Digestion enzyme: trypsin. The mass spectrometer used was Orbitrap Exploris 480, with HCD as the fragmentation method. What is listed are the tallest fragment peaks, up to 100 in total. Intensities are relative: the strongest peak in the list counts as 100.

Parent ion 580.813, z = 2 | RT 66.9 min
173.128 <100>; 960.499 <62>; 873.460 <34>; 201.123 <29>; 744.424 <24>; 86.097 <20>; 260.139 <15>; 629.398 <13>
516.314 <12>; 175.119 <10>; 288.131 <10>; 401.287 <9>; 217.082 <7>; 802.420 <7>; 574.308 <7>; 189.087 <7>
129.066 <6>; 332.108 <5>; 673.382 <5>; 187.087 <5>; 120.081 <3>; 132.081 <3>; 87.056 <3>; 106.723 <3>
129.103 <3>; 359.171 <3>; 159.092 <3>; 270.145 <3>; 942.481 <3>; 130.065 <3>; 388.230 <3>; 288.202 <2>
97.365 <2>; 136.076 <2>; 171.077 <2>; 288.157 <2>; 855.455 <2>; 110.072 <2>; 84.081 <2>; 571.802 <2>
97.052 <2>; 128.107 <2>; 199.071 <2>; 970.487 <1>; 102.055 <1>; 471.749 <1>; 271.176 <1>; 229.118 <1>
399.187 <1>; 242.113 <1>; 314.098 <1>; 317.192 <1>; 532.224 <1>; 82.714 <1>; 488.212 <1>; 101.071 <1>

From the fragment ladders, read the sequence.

For the precursor at m/z 580.813 in charge state 2+, the neutral mass is 1159.611 Da.

y series read C-terminus first; origin at water plus a proton (19.018):
y1 175.119: +156.101 = R
y2 288.202: +113.083 = L/I
y3 401.287: +113.085 = L/I
y4 516.314: +115.027 = D
y5 629.398: +113.084 = L/I
y6 744.424: +115.026 = D
y7 873.460: +129.036 = E
y8 960.499: +87.039 = S
From the last y ion to the whole peptide (MH+): 200.12 = a gap (could be L/I + S, or T + V, in either order)

The b ladder begins at 1.007 (a proton) and is read from the N-terminus:
b2 201.123: +200.116 = a gap (could be L/I + S, or T + V, in either order)
b3 288.157: +87.034 = S
b5 532.224: +244.067 = a gap (could be D + E, in either order)

Sequence with mass gaps: <200.116>SEDLDLLR. I and L are not distinguished.

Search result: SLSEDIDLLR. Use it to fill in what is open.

SL weighs 200.116, for the gap of 200.116.
The peptide's calculated mass is 1159.608 Da.

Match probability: 0.99
What each peak is: [(86.097, "L/I immonium"), (102.055, "E immonium"), (173.128, "a2"), (175.119, "y1"), (189.087, "int(SE-CO)"), (199.071, "int(SE-H2O)"), (201.123, "b2"), (217.082, "int(SE)"), (229.118, "int(DI)"), (270.145, "b3-H2O"), (271.176, "y2-NH3"), (288.157, "b3"), (288.202, "y2"), (314.098, "int(SED-H2O)"), (332.108, "int(SED)"), (399.187, "b4-H2O"), (401.287, "y3"), (471.749, "y8-H2O^2"), (516.314, "y4"), (532.224, "b5"), (571.802, "p-H2O^2"), (629.398, "y5"), (744.424, "y6"), (855.455, "y7-H2O"), (873.460, "y7"), (942.481, "y8-H2O"), (960.499, "y8")]
Looks chimeric with: TWAEVWAAAR, charge 2, m/z 580.80; its peaks: y3 317.192, b3 359.171, y4 388.230, b4 488.212, y5 574.308, y6 673.382, y7 802.420